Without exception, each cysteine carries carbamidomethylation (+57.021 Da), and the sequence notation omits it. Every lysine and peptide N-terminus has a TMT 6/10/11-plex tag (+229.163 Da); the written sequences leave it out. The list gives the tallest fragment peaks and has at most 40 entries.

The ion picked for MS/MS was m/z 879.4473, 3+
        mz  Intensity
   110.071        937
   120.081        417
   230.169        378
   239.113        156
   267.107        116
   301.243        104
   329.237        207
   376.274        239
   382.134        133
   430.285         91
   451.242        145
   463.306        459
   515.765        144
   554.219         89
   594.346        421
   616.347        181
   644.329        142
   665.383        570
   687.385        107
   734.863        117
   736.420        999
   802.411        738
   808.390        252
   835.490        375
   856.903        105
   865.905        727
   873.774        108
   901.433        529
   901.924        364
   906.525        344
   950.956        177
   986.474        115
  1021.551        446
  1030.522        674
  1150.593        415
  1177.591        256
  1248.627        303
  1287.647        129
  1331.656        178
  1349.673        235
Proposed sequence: VTGEADVEFATHEDAVAAMSK
Chance of being right: 99%
PTMs: only the fixed ones
Calculated monoisotopic mass: 2635.3205 Da
Matched intensity: 90%
Backbone bonds with an ion: 18 of 20
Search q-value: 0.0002
Measured neutral mass: 2635.320 Da
Residues the ladder does not order: G3-E4, V7-E8
Interpreted peaks:
110.071	immonium H
120.081	immonium F
230.169	cleaved tag
239.113	int TH
267.107	int HE
301.243	a1
329.237	b1
376.274	y1
382.134	int HED
430.285	b2
463.306	y2
594.346	y3
616.347	b4
644.329	y10 2+
665.383	y4
687.385	b5
734.863	b12-H2O 2+
736.420	y5
802.411	b6
808.390	b13 2+
835.490	y6
856.903	b14-H2O 2+
865.905	b14 2+
873.774	p-NH3 3+
906.525	y7
950.956	b16 2+
986.474	b17 2+
1021.551	y8
1030.522	b8
1150.593	y9
1177.591	b9
1248.627	b10
1287.647	y10
1331.656	b11-H2O
1349.673	b11

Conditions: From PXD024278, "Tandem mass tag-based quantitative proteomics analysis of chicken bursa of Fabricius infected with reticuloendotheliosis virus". Sample origin: Gallus gallus. Sample conditions: strain: specific-pathogen-free chicken; material: bursa of Fabricius; fraction: 5. Proteins were digested with trypsin. The spectra come from Q Exactive Plus, and fragmentation was by HCD.